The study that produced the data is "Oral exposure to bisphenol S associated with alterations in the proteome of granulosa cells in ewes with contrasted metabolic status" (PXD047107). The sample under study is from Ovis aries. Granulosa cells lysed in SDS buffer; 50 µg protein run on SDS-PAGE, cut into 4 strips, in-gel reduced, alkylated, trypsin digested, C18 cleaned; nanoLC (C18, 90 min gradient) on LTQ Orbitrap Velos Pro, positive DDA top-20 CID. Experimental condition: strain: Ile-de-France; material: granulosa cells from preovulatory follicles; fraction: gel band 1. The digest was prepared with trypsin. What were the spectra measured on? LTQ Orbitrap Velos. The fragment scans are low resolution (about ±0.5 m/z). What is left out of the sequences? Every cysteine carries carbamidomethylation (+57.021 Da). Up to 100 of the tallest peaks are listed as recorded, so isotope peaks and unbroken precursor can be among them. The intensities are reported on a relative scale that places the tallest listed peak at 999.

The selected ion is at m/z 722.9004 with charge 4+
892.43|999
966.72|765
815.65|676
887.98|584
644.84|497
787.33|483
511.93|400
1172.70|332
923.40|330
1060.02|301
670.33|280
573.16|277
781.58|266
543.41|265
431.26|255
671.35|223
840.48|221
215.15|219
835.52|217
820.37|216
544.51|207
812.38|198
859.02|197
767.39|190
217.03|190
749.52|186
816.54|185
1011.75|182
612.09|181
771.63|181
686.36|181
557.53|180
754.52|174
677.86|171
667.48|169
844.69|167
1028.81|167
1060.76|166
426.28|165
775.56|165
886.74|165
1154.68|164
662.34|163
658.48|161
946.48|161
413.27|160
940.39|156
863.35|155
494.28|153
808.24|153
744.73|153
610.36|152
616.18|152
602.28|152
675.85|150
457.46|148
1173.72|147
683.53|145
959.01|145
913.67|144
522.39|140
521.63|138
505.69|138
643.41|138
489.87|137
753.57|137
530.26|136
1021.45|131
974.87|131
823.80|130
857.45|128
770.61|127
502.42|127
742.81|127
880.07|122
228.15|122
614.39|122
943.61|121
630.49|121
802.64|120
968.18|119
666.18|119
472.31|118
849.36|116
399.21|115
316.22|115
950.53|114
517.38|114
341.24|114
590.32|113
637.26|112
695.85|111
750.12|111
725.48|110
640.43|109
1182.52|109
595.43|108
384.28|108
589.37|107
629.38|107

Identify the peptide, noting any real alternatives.
TISEVQLSVSAGSPHPAVGSLTVKAPLSR
How sure: 99%

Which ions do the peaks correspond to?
{"472.31": "y4", "543.41": "y5", "770.61": "y7", "511.93": "y15+++", "815.65": "y16++", "859.02": "y17++", "887.98": "y18++", "923.40": "y19++", "966.72": "y20++", "644.84": "y20+++", "787.33": "y24+++", "892.43": "y27+++", "215.15": "b2", "431.26": "b4", "530.26": "b5", "658.48": "b6", "1172.70": "b12", "413.27": "b4-H2O", "840.48": "b8-H2O", "1154.68": "b12-H2O", "1060.02": "b22++ or y22++"}

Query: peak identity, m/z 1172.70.
m/z 1172.70 is labelled b12, which refers to the first 12 residues (TISEVQLSVSAG), charge 1+.

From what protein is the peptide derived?
C4a anaphylatoxin (JEQ12_010479, A0A835ZMV3), residues 657 to 685 (shared; other genes: 3).

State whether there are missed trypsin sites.
Cleavage did not occur after K24; the total is 1.